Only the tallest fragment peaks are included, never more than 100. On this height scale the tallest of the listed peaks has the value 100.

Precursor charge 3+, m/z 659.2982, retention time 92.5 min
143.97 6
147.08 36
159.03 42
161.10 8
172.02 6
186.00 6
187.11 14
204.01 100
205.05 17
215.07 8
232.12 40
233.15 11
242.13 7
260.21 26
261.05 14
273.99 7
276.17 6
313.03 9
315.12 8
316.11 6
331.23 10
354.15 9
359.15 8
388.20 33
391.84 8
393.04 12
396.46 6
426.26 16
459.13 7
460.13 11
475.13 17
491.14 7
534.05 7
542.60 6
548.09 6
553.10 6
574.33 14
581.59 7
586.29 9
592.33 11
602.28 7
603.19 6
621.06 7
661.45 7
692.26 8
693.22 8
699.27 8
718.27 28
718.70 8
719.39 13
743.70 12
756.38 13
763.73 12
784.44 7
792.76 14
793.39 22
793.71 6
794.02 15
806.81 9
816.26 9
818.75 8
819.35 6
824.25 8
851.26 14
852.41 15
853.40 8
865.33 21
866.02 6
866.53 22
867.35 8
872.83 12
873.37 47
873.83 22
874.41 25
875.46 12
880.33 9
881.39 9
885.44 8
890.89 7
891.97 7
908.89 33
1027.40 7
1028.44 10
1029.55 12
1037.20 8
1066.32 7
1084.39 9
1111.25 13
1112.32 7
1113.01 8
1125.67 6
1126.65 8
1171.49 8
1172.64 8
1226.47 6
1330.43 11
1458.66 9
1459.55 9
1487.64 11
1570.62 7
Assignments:
- 147.08: y_1
- 159.03: immonium W
- 204.01: a_2
- 232.12: b_2
- 242.13: y_2-H2O
- 260.21: y_2
- 331.23: y_3
- 388.20: y_4
- 426.26: b_7++
- 475.13: b_8++
- 548.09: b_5-H2O
- 574.33: y_5
- 661.45: y_6
- 718.27: y_7
- 793.39: y_14++
- 851.26: b_7
- 865.33: y_8
- 873.37: y_15++
- 908.89: y_16++
- 1028.44: y_9
- 1111.25: b_9
- 1112.32: b_9 isotope
- 1125.67: y_10
- 1570.62: b_13-H2O
Rank 1: C[Carbamidomethyl]AC[Carbamidomethyl]SSREPYFGSWGALK - confident, 99%
PTMs: carbamidomethylation on C1 and carbamidomethylation on C3
Precursor error: +0.6 ppm
Matched intensity: 44%
Bonds covered: 13 of 16
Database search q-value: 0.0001
Source protein: Inhibitor of carbonic anhydrase (Inhca, Q9DBD0)
Residues: 196-212
Neutral mass: 1974.873 Da

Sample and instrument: The sample comes from Mus musculus. Digestion of the proteins employed trypsin. The fragment scans are low resolution (about ±0.5 m/z).